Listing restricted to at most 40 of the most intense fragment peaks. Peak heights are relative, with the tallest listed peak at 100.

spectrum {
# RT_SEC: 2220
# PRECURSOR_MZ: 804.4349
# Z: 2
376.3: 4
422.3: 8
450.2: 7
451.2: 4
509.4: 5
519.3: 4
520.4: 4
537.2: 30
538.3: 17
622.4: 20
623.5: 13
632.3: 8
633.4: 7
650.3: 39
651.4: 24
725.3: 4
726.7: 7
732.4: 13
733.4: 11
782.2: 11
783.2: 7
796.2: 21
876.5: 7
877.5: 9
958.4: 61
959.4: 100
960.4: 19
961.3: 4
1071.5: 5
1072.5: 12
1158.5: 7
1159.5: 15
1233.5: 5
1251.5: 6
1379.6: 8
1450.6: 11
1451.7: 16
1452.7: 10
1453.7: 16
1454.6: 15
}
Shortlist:
1) [+229.1629]-GYSIPEC[+125.0477]QK[+229.1629], confident
Formula: C66[13C]8H116N14[15N]2O21S
Intensity explained: 34%
Backbone bonds with an ion: 5 of 8
Observed mass: 1606.855 Da
Stretches of unproven order: G1-Y2, P5-E6, C7-Q8
Annotation: 376.3 y1 | 732.4 y3 | 958.4 y5 | 1071.5 y6 | 1158.5 y7 | 450.2 b2 | 537.2 b3 | 650.3 b4 | 876.5 b6 | 519.3 b3-H2O | 632.3 b4-H2O | 509.4 a3 | 422.3 a2 or y4-H2O++

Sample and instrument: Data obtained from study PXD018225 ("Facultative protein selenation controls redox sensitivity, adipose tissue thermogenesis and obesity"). Organism(s): Mus musculus. Proteolysis: trypsin. Data were collected with CID fragmentation on LTQ Orbitrap Velos. Low-resolution MS/MS; allow 0.5 m/z on fragment masses.